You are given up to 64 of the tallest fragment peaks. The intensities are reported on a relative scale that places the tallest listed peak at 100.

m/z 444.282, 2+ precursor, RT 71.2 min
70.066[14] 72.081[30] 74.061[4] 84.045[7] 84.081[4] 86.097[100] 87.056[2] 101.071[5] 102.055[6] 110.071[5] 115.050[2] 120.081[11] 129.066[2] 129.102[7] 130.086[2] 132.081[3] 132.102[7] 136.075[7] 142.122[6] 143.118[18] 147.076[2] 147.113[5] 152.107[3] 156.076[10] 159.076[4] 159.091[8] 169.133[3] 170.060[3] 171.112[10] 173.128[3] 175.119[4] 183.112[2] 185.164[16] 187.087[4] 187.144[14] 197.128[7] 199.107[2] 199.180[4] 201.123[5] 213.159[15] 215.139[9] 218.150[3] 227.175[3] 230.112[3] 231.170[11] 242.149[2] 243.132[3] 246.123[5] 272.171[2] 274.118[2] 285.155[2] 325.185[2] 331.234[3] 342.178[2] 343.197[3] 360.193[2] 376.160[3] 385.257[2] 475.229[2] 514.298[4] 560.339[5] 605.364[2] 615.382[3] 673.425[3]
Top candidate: LTLTQLAK - 0.98
Elemental formula: C40H74N10O12
Monoisotopic mass: 886.5488 Da
Bond coverage: 5 of 7
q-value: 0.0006
From protein: Myomesin-2 isoform X1 (myom2b, A0AC58H3X5)
Location: 297-304
Measured neutral mass: 886.549 Da
Order not shown by the fragments: L1-T2, T4-Q5
Fragment annotation:
m/z 74.061: immonium T
m/z 84.045: immonium Q-NH3
m/z 84.081: immonium K-NH3
m/z 86.097: immonium L/I
m/z 101.071: immonium Q
m/z 129.102: y1-H2O
m/z 130.086: y1-NH3
m/z 147.113: y1
m/z 187.144: a2
m/z 197.128: b2-H2O
m/z 201.123: y2-NH3
m/z 215.139: b2
m/z 218.150: y2
m/z 325.185: internal LTQ-H2O
m/z 331.234: y3
m/z 343.197: internal LTQ
m/z 560.339: y5
m/z 673.425: y6

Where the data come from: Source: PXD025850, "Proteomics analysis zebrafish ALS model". Organism of origin: Danio rerio. Conditions of this sample: material: whole larvae; time: 6 days post fertilization. The peptides come from proteins digested with trypsin. Tandem mass spectra were obtained on Q Exactive.